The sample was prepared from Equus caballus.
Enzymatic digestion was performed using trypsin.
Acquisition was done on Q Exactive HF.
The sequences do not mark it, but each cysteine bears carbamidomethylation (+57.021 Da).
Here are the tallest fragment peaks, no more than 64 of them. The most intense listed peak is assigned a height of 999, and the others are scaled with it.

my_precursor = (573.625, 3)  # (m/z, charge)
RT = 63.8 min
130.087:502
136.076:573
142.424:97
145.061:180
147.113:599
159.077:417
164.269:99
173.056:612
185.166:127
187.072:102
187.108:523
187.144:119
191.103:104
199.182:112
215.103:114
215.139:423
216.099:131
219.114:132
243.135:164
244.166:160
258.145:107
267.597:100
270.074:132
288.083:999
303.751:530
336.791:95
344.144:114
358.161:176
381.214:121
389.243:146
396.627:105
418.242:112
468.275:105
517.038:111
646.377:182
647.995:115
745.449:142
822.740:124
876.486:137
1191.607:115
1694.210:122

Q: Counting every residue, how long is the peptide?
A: The peptide is 15 residues long.

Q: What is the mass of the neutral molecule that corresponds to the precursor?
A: Take the m/z, subtract 1.00728, multiply what remains by 3, and you get 1717.853 Da.

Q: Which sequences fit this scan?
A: DGDVIEDVMVKELEK (confident, 99%)

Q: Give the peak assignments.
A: 130.087: y1-NH3, 145.061: a2, 147.113: y1, 173.056: b2, 187.108: int(DV-CO), 215.103: int(DV), 215.139: int(IE-CO), 243.135: int(IE), 258.145: y2-H2O, 270.074: b3-H2O, 288.083: b3, 344.144: int(EDV), 358.161: int(IED), 389.243: y3, 646.377: y5, 745.449: y6, 876.486: y7